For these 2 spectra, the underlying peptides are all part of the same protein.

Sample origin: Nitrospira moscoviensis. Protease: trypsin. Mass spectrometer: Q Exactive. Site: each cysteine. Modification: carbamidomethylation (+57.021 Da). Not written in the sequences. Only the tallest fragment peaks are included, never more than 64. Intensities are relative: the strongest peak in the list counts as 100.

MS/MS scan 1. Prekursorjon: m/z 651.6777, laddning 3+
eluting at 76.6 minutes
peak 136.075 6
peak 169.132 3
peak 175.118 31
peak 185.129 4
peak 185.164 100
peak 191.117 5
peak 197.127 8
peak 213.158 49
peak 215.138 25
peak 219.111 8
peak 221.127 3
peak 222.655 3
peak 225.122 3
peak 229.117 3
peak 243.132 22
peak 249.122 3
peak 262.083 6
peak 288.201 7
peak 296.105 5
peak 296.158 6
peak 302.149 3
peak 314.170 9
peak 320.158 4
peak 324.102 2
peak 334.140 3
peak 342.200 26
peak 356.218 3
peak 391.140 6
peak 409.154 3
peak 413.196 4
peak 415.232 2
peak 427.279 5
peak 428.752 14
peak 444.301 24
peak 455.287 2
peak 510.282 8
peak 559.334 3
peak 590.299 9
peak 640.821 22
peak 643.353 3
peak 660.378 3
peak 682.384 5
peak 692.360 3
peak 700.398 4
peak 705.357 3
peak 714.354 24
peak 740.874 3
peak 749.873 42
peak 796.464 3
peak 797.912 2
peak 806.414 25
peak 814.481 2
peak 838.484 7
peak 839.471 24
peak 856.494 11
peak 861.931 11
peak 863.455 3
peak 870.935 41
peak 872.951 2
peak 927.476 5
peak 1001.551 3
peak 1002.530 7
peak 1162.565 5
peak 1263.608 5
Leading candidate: VIEIAFTCYPVTDLRR - confident, 99%
Annotation:
a2	185.164
b2	213.158
y12^2	749.873
y14^2	870.935
y1	175.118
b3	342.200
int. IE-CO	215.138
y13^2	806.414
y11^2	714.354
y3	444.301
y7-NH3	839.471
y10^2	640.821
int. IE	243.132
y7^2	428.752
y14-H2O^2	861.931
y7	856.494
int. EIA	314.170
y9^2	590.299
y8^2	510.282
int. PV	197.127
int. AF	219.111
y7-H2O	838.484
y8-NH3	1002.530
int. TC	262.083
int. FTC-H2O	391.140
immonium Y	136.075
int. EIA-H2O	296.158
y3-NH3	427.279
int. AF-CO	191.117
y10-NH3	1263.608
int. PVTDLR	682.384
int. CY-CO	296.105
y9-NH3	1162.565
y15^2	927.476
int. IA	185.129
int. AFT	320.158
int. FT	249.122
y3^2	222.655
int. IE-H2O	225.122
int. PV-CO	169.132
int. AFT-H2O	302.149
int. FTC	409.154
y8-H2O	1001.551
int. DL	229.117
y12-H2O^2	740.874
int. FT-CO	221.127
int. IEI	356.218
y5	660.378
y5-NH3	643.353
b4	455.287
int. CY	324.102

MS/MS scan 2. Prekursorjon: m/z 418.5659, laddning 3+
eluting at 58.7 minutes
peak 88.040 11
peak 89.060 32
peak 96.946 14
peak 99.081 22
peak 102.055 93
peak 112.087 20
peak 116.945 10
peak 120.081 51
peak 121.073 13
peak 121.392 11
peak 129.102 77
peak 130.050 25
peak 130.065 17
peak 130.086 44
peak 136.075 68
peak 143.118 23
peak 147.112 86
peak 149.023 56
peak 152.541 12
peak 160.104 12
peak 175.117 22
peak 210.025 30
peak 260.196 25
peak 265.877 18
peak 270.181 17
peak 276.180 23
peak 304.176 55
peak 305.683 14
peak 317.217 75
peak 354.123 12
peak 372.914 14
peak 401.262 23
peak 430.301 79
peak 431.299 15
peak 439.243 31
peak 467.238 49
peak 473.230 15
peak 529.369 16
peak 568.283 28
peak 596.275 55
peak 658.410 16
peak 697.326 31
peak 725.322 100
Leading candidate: RFYEEVLGLK - confident, 99%
Annotation:
b5	725.322
immonium E	102.055
y1	147.112
y4	430.301
y1-H2O	129.102
y3	317.217
immonium Y	136.075
b4	596.275
b2	304.176
immonium F	120.081
b3	467.238
y1-NH3	130.086
a5	697.326
a3	439.243
a4	568.283
y2	260.196
a2	276.180
immonium R-NH3	112.087
int. VLG	270.181
y5	529.369
y6	658.410

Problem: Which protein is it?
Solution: Putative Lactoylglutathione lyase (NITMOv2_0453, A0A0K2G7P0).

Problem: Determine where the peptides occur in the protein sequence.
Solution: VIEIAFTCYPVTDLRR (3-18), RFYEEVLGLK (21-30).

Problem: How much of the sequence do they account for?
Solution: Residues covered: 26; residues in the protein: 122; coverage: 21%.